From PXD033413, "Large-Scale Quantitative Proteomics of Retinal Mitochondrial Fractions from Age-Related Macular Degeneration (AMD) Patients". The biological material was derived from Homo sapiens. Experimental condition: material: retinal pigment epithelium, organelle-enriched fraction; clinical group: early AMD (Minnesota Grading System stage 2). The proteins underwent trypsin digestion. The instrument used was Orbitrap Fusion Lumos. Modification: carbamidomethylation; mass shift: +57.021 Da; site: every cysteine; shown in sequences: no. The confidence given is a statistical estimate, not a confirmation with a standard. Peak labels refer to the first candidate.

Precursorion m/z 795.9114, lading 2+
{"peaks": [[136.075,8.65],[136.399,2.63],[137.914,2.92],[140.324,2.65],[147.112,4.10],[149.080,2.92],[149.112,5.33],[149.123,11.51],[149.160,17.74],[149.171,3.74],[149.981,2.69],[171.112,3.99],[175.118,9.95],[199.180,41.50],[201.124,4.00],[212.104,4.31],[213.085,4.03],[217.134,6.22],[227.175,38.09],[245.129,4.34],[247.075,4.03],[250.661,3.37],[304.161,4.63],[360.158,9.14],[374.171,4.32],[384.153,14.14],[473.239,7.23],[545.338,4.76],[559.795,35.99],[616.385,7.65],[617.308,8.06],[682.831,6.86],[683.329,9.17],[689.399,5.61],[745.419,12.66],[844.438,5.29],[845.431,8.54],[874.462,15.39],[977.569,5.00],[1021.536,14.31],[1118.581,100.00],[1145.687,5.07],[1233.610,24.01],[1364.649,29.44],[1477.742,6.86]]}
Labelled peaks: 175.118 y1, 199.180 a2, 213.085 internal-DP, 217.134 internal-PF-CO, 227.175 b2, 245.129 internal-PF, 247.075 internal-MD, 304.161 y2, 360.158 internal-LMD, 374.171 internal-PFE, 473.239 b4, 545.338 y4, 559.795 y9^2, 617.308 y10^2, 682.831 y11^2, 683.329 y11^2 13C, 745.419 y6, 874.462 y7, 1021.536 y8, 1118.581 y9, 1233.610 y10, 1364.649 y11, 1477.742 y12
Sequence: ILMDPFEEALKER
Estimated probability: 0.99
Calculated mass: 1589.8123 Da
Error: -2.6 ppm
Share of listed intensity explained: 75%
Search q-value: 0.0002
Protein: Long-chain-fatty-acid--CoA ligase 6 (ACSL6, Q9UKU0)
Organism: Homo sapiens
Neutral mass: 1589.808 Da